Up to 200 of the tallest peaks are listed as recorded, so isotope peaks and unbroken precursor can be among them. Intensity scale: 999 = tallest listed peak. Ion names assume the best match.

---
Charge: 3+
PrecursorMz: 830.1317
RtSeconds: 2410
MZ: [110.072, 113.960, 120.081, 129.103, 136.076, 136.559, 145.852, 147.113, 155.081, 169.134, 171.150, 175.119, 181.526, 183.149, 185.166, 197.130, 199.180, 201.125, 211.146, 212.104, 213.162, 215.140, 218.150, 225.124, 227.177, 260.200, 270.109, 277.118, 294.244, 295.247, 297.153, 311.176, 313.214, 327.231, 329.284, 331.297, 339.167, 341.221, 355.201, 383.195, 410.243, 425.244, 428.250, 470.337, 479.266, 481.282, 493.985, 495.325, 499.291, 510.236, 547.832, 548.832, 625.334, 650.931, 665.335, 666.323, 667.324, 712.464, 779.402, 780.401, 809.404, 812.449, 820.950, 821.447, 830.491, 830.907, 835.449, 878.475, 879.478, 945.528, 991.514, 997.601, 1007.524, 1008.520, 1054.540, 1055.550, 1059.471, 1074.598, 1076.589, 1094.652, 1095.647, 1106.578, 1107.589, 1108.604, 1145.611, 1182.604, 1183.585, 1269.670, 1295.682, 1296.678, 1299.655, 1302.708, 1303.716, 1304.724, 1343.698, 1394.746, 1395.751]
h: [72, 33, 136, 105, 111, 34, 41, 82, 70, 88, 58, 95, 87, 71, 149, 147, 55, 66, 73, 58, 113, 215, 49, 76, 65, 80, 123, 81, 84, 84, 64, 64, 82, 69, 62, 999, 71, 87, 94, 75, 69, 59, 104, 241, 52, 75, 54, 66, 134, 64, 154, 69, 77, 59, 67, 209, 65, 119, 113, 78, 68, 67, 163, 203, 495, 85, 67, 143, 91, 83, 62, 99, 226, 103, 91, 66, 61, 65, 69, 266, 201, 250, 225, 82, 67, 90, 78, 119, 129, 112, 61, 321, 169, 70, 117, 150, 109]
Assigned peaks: y(1) 147.113, y(2) 260.200, y(4) 470.337, y(6) 712.464, y(9) 997.601, y(10) 1094.652, y(10)++ 547.832, y(20)++ 1074.598, b(2) 213.162, b(3) 341.221, b(11) 1182.604, b(12) 1295.682, b(13) 1394.746, b(18)++ 945.528, y(1)-H2O 129.103, b(8)-NH3 812.449, b(21)-NH3++ 1106.578, a(2) 185.166, int(PGD) 270.109, int(PGDI) 383.195, int(HELV) 479.266, imm(H) 110.072, imm(F) 120.081, y(10) iso1 1095.647, b(12) iso1 1296.678, b(13) iso1 1395.751
Sequence: VLQFAAQASHELVPGDIIEPILK
Probability: 99%
Theoretical neutral mass: 2487.3737 Da
Share of listed intensity explained: 29%
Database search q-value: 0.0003
Precursor neutral mass: 2487.373 Da

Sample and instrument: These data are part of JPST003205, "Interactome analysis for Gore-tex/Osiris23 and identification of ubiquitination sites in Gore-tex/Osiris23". organism=Drosophila melanogaster. Sample conditions: strain: Schneider 2 (S2) cells; material: cultured cells; medium: Sf-900II serum-free medium. The proteins underwent trypsin digestion.